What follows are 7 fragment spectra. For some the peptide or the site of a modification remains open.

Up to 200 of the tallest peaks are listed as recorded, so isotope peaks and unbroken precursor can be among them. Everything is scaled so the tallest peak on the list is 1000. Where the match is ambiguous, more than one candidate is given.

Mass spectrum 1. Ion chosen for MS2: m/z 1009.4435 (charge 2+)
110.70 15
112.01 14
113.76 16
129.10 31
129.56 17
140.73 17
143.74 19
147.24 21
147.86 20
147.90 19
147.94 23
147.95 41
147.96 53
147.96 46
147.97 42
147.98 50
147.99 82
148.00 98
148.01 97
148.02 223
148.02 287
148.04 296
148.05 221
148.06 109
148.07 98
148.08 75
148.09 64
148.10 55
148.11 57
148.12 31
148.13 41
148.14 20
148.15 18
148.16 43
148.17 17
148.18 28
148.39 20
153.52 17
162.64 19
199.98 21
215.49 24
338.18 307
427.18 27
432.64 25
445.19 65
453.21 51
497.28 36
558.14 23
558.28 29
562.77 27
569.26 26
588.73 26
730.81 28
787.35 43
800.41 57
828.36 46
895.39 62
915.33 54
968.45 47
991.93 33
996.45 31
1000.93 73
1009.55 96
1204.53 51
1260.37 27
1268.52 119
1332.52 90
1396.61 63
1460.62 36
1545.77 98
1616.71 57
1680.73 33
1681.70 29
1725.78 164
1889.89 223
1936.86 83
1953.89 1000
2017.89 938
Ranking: {"LDSELKNM[Dioxidation]QDMVEDYR": "20%", "LDSELKNMQDM[Dioxidation]VEDYR": "20%"}
Positional isomers that this scan does not fully resolve.
Peaks accounted for (top candidate): 2017.89 [parent]; 338.18 [y2]; 1332.52 [y10]; 1000.93 [parent-NH3^2]; 445.19 [b4]; 895.39 [y14^2]; 800.41 [b7]; 453.21 [y3]; 787.35 [y12^2]; 1460.62 [y11]; 1680.73 [b14]; 558.28 [b5]; 730.81 [y11^2]; 427.18 [b4-H2O]

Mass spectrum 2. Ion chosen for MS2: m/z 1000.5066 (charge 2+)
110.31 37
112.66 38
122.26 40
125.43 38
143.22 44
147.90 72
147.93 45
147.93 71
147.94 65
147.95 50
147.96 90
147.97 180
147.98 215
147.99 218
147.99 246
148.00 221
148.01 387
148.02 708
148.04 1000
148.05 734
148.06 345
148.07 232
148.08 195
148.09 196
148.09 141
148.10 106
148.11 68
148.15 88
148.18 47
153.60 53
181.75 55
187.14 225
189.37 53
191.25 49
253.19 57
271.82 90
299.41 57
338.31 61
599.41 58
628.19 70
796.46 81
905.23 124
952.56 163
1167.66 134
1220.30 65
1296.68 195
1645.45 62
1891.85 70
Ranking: {"EAVEQFESQGVDLSNIVK[Label:13C(6)15N(2)]": "60%"}
Peaks accounted for: 1296.68 [y12]; 952.56 [y9]; 1167.66 [y11]; 796.46 [y7]

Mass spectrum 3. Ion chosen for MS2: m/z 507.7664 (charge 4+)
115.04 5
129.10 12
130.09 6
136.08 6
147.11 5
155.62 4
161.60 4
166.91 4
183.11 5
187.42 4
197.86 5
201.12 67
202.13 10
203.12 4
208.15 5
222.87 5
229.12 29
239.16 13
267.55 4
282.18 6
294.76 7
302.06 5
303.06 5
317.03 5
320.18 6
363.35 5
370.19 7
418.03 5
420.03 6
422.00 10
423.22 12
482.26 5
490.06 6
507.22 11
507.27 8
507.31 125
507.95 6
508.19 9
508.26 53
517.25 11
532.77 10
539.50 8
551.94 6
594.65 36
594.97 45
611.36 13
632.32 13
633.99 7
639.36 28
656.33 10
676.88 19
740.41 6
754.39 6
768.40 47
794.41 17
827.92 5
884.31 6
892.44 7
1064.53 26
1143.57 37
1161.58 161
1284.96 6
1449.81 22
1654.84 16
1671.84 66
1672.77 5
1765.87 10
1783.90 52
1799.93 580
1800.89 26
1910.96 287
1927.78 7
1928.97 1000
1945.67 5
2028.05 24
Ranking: {"VEGRPGASLPPLDLQALEK with a calcium ion in place of two protons (+37.947 Da); the site is not settled": "40%"}
Peaks accounted for: 1928.97 [y18]; 1799.93 [y17]; 1910.96 [y18-H2O]; 1161.58 [y10]; 201.12 [a2]; 1143.57 [y10-H2O]; 229.12 [b2]; 1064.53 [y9]; 2028.05 [parent]; 423.22 [internal PPLD]; 129.10 [y1-H2O]; 532.77 [y9^2]; 202.13 [a2 isotope]; 370.19 [y6^2]; 130.09 [y1-NH3]; 754.39 [b8]; 147.11 [y1]

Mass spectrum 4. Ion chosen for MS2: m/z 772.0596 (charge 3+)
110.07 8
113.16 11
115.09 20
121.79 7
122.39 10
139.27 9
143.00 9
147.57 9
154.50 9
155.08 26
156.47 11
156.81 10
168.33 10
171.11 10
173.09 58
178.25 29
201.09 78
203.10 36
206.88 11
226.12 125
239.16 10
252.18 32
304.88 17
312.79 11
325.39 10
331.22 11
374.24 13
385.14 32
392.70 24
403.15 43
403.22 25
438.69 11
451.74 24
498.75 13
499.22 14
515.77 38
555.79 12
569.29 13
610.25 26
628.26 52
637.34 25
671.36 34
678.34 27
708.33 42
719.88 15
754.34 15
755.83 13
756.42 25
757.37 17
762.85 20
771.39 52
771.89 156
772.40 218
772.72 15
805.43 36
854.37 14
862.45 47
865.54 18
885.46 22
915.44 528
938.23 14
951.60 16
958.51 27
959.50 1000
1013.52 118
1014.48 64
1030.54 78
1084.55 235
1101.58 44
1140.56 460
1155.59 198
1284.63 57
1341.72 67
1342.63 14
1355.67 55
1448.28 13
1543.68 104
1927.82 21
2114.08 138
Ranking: {"AEPPK[Label:13C(6)15N(2)]APEQEQAAPGPAAGGEAPK[Label:13C(6)15N(2)]": "90%"}
Cleavages seen: 8 of 23; Protein's organism: Homo sapiens
Peaks accounted for: 959.50 [y11]; 1084.55 [y13-NH3]; 2114.08 [y22]; 226.12 [internal APG]; 1013.52 [y12-NH3]; 201.09 [b2]; 1030.54 [y12]; 173.09 [a2]; 1284.63 [b12]; 1355.67 [b13]; 862.45 [y10]; 1101.58 [y13]; 515.77 [y12^2]; 805.43 [y9]; 252.18 [y2]; 678.34 [b13^2]; 155.08 [internal PG]; 637.34 [y7]; 403.22 [y9^2]; 331.22 [internal PPK[Label:13C(6)15N(2)]]

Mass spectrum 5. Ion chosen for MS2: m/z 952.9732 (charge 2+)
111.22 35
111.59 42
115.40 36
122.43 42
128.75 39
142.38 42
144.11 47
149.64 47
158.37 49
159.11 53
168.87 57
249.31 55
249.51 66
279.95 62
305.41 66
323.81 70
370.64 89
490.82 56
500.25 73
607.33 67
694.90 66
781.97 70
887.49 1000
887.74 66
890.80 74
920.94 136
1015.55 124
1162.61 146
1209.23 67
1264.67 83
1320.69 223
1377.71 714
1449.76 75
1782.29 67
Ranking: {"VADGGGAGGTFQPYLDTLR[Label:13C(6)15N(4)]": "90%"}
Cleavages seen: 5 of 18; Protein's organism: Homo sapiens
Peaks accounted for: 887.49 [y7]; 1377.71 [y12]; 1320.69 [y11]; 1162.61 [y9]; 1015.55 [y8]

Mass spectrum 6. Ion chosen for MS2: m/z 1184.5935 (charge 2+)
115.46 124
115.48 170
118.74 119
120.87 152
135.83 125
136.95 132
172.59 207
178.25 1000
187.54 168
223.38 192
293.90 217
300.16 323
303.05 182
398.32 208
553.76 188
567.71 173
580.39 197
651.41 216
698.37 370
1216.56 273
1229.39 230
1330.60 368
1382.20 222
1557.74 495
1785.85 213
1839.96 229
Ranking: {"AVELLGDIVQNC[Carbamidomethyl]SLEDSQIEK[Label:13C(6)15N(2)]": "90%"}
Cleavages seen: 6 of 20; Protein's organism: Homo sapiens
Peaks accounted for: 1557.74 [y13]; 698.37 [b7]; 1330.60 [y11]; 300.16 [b3]; 1216.56 [y10]; 1785.85 [y15]

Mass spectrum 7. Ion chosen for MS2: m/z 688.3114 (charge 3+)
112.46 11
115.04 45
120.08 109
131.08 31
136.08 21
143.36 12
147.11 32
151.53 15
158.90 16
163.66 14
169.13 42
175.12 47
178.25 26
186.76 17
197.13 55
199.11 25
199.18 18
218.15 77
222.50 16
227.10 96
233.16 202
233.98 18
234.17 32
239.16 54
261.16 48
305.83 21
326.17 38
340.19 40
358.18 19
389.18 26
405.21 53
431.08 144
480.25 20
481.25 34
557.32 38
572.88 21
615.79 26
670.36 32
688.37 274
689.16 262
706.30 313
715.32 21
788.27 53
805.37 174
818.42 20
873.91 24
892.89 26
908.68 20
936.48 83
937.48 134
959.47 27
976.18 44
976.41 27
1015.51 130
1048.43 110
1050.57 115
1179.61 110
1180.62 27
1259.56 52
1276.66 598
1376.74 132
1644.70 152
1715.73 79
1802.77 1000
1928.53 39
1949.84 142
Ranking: {"LFSASEFEDPLVGEDTER with a sodium ion in place of a proton (+21.982 Da) (unlocalised)": "90%"}
Protein's organism: Homo sapiens
Peaks accounted for: 1802.77 [y16]; 706.30 [y6]; 233.16 [a2]; 805.37 [y7]; 1644.70 [y14]; 1949.84 [y17]; 1015.51 [y9]; 1048.43 [b9]; 120.08 [imm(F)]; 1715.73 [y15]; 405.21 [y3]; 261.16 [b2]; 175.12 [y1]; 326.17 [internal DPL]; 234.17 [a2 isotope]; 892.89 [y16-H2O^2]

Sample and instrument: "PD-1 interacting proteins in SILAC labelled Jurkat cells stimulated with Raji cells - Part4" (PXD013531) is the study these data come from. Biological source: Homo sapiens. The proteins were cleaved with trypsin. Instrument = Orbitrap Fusion Lumos. The peak lists were processed by MaxQuant, which moves fragments of known charge to their 1+ m/z.